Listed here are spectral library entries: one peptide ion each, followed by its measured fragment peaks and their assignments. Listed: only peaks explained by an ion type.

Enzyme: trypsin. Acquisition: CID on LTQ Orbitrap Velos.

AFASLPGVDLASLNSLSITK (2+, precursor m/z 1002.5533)
448.274=7% <y4>
462.270=5% <a5>
472.255=17% <b5-H2O>
490.265=14% <b5>
561.360=1% <y5>
648.395=4% <y6>
725.395=6% <b8-H2O>
743.408=8% <b8>
748.912=1% <y15-H2O++>
757.923=35% <y15++>
762.434=13% <y7>
814.465=6% <y16++>
857.979=5% <y17++>
875.523=5% <y8>
893.499=4% <y18++>
953.512=3% <b10-H2O>
962.551=20% <y9>
971.522=4% <b10>
1024.554=6% <b11-H2O>
1033.586=10% <y10>
1042.547=5% <b11>
1111.585=2% <b12-H2O>
1129.594=3% <b12>
1130.599=3% <b12 13C>
1146.672=6% <y11>
1224.660=5% <b13-H2O>
1242.678=3% <b13>
1244.664=2% <y12-NH3>
1261.697=21% <y12>
1356.700=4% <b14>
1417.780=2% <y14>
1496.843=2% <y15-H2O>
1514.837=100% <y15>
1538.823=2% <b16-H2O>
1556.826=4% <b16>
1627.922=2% <y16>
1643.867=1% <b17>
ID confidence: confident, 99%

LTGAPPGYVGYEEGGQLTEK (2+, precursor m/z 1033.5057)
732.385=3% <y7>
757.386=5% <b8>
838.445=1% <b9-H2O>
853.409=2% <y16-H2O++>
853.904=2% <y16-NH3++>
856.454=7% <b9>
862.411=100% <y16++>
897.931=2% <y17++>
926.440=5% <y18++>
990.475=2% <y9>
1076.533=1% <b11>
1153.530=1% <y10>
1210.557=11% <y11>
1309.623=6% <y12>
1334.626=1% <b13>
1472.692=1% <y13>
1626.759=4% <y15>
1723.813=6% <y16>
ID confidence: confident, 99%